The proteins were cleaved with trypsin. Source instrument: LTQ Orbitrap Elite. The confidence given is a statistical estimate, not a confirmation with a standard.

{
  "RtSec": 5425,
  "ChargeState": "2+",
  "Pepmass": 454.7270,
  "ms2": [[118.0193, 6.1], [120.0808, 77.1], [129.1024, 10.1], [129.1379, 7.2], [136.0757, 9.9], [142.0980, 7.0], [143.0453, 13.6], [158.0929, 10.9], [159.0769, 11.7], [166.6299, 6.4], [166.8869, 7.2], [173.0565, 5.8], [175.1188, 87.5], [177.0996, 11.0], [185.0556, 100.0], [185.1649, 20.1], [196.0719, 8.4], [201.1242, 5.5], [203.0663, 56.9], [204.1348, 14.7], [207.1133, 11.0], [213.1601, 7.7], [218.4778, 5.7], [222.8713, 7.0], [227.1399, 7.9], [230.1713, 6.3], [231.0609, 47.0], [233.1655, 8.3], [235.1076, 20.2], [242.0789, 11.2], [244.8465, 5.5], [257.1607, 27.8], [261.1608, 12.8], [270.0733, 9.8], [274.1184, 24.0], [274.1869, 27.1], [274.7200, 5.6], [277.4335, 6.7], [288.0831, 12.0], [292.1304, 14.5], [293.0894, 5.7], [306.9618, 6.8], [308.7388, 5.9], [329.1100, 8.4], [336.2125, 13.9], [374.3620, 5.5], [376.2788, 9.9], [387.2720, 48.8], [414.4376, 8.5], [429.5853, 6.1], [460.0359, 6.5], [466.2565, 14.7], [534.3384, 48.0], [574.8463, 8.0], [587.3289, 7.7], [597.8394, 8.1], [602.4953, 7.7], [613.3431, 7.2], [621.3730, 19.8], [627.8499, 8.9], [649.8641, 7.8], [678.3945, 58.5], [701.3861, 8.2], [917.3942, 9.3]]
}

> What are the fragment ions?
{"175.1188": "y1 +R", "274.1869": "y2 +V", "387.2720": "y3 +L", "534.3384": "y4 +F", "621.3730": "y5 +S", "678.3945": "y6 +G", "231.0609": "b2 +DD", "288.0831": "b3 +G", "158.0929": "y1-NH3", "257.1607": "y2-NH3", "270.0733": "b3-H2O", "203.0663": "a2", "173.0565": "int(DG)", "185.1649": "int(LV-CO)", "207.1133": "int(SF-CO)", "213.1601": "int(LV)", "233.1655": "int(FL-CO)", "235.1076": "int(SF)", "261.1608": "int(FL)", "274.1184": "int(GSF-H2O)", "292.1304": "int(GSF)", "120.0808": "immonium F"}

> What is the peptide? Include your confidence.
#1 DDGSFLVR, very high